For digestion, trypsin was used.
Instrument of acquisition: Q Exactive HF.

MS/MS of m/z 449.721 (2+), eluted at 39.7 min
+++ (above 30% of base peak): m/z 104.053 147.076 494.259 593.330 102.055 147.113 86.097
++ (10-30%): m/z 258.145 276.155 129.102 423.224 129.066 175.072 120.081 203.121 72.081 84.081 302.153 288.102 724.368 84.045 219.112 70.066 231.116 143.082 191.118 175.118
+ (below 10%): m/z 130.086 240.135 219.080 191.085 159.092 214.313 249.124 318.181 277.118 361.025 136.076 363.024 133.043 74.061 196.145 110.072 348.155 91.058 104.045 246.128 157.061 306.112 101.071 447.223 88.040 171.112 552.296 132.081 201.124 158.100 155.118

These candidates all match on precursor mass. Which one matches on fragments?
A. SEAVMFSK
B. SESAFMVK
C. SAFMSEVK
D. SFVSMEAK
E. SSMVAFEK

Option E.

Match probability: 99%
Peak labels:
  147.113 y1
  276.155 y2
  423.224 y3
  494.259 y4
  593.330 y5
  724.368 y6
  175.072 b2
  306.112 b3
  129.102 y1-18
  130.086 y1-17
  258.145 y2-18
  157.061 b2-18
  288.102 b3-18
  147.076 a2
  171.112 internal VA
  191.085 internal SM-28
  191.118 internal AF-28
  203.121 internal MV-28
  219.080 internal SM
  219.112 internal AF
  231.116 internal MV
  249.124 internal FE-28
  277.118 internal FE
  302.153 internal MVA
  318.181 internal VAF
  348.155 internal AFE
  447.223 internal VAFE
  72.081 imm(V)
  84.045 imm(E-18)
  84.081 imm(K-17)
  102.055 imm(E)
  104.053 imm(M)
  120.081 imm(F)